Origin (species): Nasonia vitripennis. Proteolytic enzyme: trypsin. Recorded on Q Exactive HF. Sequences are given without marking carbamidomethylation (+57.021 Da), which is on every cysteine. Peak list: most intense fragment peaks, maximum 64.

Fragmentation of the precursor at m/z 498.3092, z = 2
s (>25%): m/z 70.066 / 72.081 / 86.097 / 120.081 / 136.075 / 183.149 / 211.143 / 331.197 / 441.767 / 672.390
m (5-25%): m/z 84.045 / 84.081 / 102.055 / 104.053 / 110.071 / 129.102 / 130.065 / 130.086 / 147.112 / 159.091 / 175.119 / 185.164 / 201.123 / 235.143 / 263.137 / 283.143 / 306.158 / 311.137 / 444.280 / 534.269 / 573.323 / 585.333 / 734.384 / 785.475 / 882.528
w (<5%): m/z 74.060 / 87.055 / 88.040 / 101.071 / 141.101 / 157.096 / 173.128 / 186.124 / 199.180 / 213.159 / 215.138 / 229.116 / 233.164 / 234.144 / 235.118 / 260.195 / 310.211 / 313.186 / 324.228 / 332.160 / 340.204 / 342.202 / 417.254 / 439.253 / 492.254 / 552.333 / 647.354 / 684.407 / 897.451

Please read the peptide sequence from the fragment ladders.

At charge 2+, a precursor m/z of 498.3092 gives a neutral mass of 994.604 Da.

Reading the y ions from the C-terminus, with water plus a proton (19.018) as the start:
y1 147.112: +128.094 = K
y2 234.144: +87.032 = S
y3 331.197: +97.053 = P
y4 444.280: +113.083 = L/I
y5 573.323: +129.043 = E
y6 672.390: +99.067 = V
y7 785.475: +113.085 = L/I
y8 882.528: +97.053 = P
Delta mass, final y ion to intact peptide (MH+): 113.08 = L/I

b series, read from the N-terminus, beginning at a proton (1.007):
b2 211.143: +210.136 = maybe L/I + P; order not shown
b3 324.228: +113.085 = L/I
b5 552.333: +228.105 = maybe D + L/I, or E + V, or M + P, or N + N; order not shown

Peptide: LPIVELPSK | calculated mass: 994.606 Da. Note that the steps do not separate L from I.

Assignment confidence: 99%
Matched peaks:
70.066 imm P
72.081 imm V
84.045 imm E-H2O
84.081 imm K-NH3
86.097 imm L/I
102.055 imm E
129.102 y1-H2O
130.086 y1-NH3
147.112 y1
183.149 a2
185.164 internal-IV-CO
201.123 internal-VE-CO
211.143 b2
213.159 internal-IV
229.116 internal-VE
234.144 y2
310.211 internal-PIV
313.186 y3-H2O
324.228 b3
331.197 y3
342.202 internal-IVE
439.253 internal-PIVE
441.767 y8^2
444.280 y4
552.333 b5
573.323 y5
672.390 y6
785.475 y7
882.528 y8
Probably mixed in: VYSIIDMR (2+), giving y1 175.119, b2 263.137, y2 306.158, y4 534.269, y5 647.354, y6 734.384, y7 897.451